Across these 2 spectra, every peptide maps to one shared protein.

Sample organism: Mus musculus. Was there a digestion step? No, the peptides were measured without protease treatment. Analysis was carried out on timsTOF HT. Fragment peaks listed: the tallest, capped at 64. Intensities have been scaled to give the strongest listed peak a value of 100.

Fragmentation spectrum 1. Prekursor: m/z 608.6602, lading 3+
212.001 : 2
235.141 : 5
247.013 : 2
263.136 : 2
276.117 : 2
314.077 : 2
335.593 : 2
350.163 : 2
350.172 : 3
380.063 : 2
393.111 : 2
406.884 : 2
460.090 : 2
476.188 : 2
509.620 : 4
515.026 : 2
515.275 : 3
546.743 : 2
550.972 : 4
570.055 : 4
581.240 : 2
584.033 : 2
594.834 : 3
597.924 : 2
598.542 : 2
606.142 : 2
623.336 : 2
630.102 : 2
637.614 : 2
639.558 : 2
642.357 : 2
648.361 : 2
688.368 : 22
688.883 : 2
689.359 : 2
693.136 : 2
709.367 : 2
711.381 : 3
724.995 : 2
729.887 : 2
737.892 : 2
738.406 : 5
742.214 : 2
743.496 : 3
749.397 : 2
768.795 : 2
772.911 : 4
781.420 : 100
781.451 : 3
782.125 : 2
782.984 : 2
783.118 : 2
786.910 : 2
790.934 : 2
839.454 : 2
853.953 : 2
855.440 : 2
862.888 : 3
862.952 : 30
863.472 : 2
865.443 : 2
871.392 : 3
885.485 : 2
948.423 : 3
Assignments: 276.117 (y2 +EQ), 642.357 (y5 +PRL), 688.368 (y11^2), 781.420 (y13^2 +SV), 862.952 (y14^2 +Y), 263.136 (b2 +VY), 350.172 (b3 +S), 839.454 (b14^2), 738.406 (y6-NH3), 772.911 (y13-NH3^2), 853.953 (y14-H2O^2), 235.141 (a2)
Possible sequences:
1) VYSVSTFRELPRLEQ - 99%

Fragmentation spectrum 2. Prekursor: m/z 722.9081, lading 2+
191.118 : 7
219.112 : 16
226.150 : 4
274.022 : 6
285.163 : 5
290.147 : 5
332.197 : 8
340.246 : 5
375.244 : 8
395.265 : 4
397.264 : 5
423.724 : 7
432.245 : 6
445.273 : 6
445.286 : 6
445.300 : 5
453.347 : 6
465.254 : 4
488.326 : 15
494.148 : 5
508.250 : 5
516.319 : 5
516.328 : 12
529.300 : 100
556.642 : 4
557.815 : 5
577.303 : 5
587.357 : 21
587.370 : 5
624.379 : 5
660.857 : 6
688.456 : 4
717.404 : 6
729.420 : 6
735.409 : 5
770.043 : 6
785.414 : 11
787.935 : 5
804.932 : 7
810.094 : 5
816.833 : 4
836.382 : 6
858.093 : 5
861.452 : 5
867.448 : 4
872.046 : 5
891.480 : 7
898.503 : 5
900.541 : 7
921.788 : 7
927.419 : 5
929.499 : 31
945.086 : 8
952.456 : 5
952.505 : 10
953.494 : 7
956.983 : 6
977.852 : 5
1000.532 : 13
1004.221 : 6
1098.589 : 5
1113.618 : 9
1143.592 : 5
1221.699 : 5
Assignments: 432.245 (y4), 529.300 (y5 +P), 729.420 (y7 +SL), 929.499 (y9 +AE), 465.254 (y9^2), 1000.532 (y10 +A), 1113.618 (y11 +L), 219.112 (b2 +AF), 332.197 (b3 +I), 445.286 (b4 +L), 516.319 (b5 +A), 587.357 (b6 +A), 624.379 (y6-H2O), 785.414 (b8-H2O), 898.503 (b9-H2O), 191.118 (a2), 488.326 (a5)
Possible sequences:
1) AFILAAESLPKIGD - 99%

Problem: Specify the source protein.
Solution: Collagen alpha-3(VI) chain (Col6a3, E9PWQ3).